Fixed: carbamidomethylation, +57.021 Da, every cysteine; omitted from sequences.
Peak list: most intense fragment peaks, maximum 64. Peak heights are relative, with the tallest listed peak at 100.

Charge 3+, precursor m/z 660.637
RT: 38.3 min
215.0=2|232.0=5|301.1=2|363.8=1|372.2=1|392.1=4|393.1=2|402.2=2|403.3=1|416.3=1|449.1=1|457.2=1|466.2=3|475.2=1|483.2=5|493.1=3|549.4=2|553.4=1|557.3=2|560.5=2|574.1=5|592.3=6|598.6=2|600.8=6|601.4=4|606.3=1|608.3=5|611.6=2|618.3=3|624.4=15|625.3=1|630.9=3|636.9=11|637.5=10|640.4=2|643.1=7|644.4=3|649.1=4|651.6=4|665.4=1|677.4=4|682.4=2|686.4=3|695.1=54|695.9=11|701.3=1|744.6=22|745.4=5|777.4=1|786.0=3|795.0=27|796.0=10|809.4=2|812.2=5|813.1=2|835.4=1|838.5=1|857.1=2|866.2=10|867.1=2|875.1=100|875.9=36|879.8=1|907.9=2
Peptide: ACCTVSTSQELHKDTSR (high)
Modifications: only the fixed ones
Explained intensity: 54%
Cleavages seen: 8 of 16
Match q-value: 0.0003
Precursor neutral mass: 1978.889 Da
Peaks accounted for: b2 232.0; b3 392.1; y9²⁺ 557.3; b5 592.3; y10²⁺ 600.8; y11²⁺ 651.6; y12²⁺ 695.1; y13²⁺ 744.6; y14²⁺ 795.0; b14²⁺ 809.4; y15-H2O²⁺ 866.2; y15²⁺ 875.1

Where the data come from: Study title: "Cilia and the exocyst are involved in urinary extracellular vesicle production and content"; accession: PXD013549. The specimen is from Canis lupus familiaris. Cleavage enzyme: trypsin. Spectrometer: LTQ Orbitrap Elite. MS2 resolution: low (0.5 m/z tolerance).